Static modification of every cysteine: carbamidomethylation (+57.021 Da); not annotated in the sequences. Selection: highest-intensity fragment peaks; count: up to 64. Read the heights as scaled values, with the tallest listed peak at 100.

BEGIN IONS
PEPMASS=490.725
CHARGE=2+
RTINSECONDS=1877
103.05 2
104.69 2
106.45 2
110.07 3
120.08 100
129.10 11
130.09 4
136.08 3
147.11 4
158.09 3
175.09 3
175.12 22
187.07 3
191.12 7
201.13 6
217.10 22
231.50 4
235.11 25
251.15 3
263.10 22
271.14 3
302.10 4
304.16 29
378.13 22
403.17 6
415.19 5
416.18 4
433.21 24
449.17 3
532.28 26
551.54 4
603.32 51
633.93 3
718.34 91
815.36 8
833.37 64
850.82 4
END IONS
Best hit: FDDAVEER - 99%
PTMs: none; Share of listed intensity explained: 84%; Bonds covered: 7 of 7; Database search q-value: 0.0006; Source protein: Histone-binding protein RBBP4 (RBBP4, Q09028); Protein positions: 8-15; Species: Homo sapiens; Observed mass: 979.435 Da; Cleavage: one end was not made by the enzyme; Residues the ladder does not order: none
Assigned peaks:
y1: 175.12
y2: 304.16
y3: 433.21
y4: 532.28
y5: 603.32
y6: 718.34
y7: 833.37
b2: 263.10
b3: 378.13
b4: 449.17
y1-NH3: 158.09
y3-H2O: 415.19
y3-NH3: 416.18
y7-H2O: 815.36
a2: 235.11
internal DA: 187.07
immonium F: 120.08

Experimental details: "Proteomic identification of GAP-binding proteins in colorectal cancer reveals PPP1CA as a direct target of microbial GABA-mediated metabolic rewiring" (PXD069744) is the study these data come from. Biological source: Homo sapiens. Conditions of this sample: strain: RKO; material: cell lysate; health: colorectal cancer; treatment: vehicle (DMSO). Protein cleavage by trypsin. The measurements used Orbitrap Fusion Lumos as the mass spectrometer and HCD for fragmentation.